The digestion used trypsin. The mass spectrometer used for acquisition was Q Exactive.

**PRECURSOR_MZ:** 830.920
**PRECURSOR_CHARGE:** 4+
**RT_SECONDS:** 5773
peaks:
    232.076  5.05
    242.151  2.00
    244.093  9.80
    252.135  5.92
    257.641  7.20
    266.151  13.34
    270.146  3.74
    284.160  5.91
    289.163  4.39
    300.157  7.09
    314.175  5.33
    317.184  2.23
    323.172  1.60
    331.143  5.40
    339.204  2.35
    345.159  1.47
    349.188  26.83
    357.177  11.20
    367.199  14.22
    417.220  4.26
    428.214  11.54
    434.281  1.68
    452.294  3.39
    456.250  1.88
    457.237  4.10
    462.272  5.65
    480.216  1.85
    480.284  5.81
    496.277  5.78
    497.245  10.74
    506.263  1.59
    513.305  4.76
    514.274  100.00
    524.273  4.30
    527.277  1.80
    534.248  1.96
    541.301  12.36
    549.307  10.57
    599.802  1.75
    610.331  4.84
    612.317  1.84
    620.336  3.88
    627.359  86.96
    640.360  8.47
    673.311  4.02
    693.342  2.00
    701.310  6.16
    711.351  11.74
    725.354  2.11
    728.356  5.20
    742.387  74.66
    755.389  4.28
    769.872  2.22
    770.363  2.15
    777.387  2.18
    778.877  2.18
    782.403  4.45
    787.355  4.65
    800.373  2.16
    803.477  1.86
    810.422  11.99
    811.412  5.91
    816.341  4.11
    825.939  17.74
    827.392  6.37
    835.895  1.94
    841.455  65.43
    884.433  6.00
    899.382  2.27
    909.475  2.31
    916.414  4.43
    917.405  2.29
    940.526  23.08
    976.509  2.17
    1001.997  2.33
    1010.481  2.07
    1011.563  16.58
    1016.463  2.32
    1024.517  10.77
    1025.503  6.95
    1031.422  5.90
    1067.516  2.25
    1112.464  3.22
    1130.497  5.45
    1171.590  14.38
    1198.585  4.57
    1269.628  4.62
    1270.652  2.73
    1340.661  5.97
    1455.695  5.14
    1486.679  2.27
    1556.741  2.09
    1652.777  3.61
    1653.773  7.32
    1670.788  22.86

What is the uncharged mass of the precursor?
Applying (m/z − 1.00728) × 4 yields 3319.651 Da.

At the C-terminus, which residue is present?
The residue is arginine (R).

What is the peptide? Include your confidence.
  ALDQLVDEGKEAADTNPPATLC[+57.0215]AVVDLPQNR (prob. 99%)

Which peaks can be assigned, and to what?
{"232.076": "internal C[+57.0215]A", "242.151": "internal QL", "244.093": "internal DQ", "252.135": "internal PAT-H2O", "257.641": "y4++", "266.151": "internal PPA", "270.146": "internal PAT", "289.163": "y2+", "300.157": "b3+", "331.143": "internal C[+57.0215]AV", "339.204": "internal LPQ", "345.159": "internal LC[+57.0215]A", "357.177": "internal LDQ", "367.199": "internal PPAT", "417.220": "y3+", "428.214": "b4+", "480.284": "internal PPATL", "497.245": "y4-NH3+", "513.305": "a5+", "514.274": "y4+", "524.273": "b5-NH3+", "541.301": "b5+", "599.802": "b11++", "610.331": "y5-NH3+", "627.359": "y5+", "640.360": "b6+", "725.354": "y6-NH3+", "728.356": "b14++", "742.387": "y6+", "755.389": "b7+", "769.872": "b15-H2O++", "770.363": "b15-NH3++", "778.877": "b15++", "825.939": "y15++", "827.392": "b16-NH3++", "835.895": "b16++", "841.455": "y7+", "884.433": "b8+", "940.526": "y8+", "1010.481": "b20-NH3++", "1011.563": "y9+", "1171.590": "y10+", "1198.585": "b11+", "1269.628": "b12+", "1340.661": "b13+", "1455.695": "b14+", "1556.741": "b15+", "1652.777": "b16-H2O+", "1653.773": "b16-NH3+", "1670.788": "b16+"}

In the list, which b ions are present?
b3, b4, b5, b6, b7, b8, b11, b12, b13, b14, b15 and b16.

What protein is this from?
Uncharacterized protein (BN1205_038970, B9PXV0), residues 384 to 414.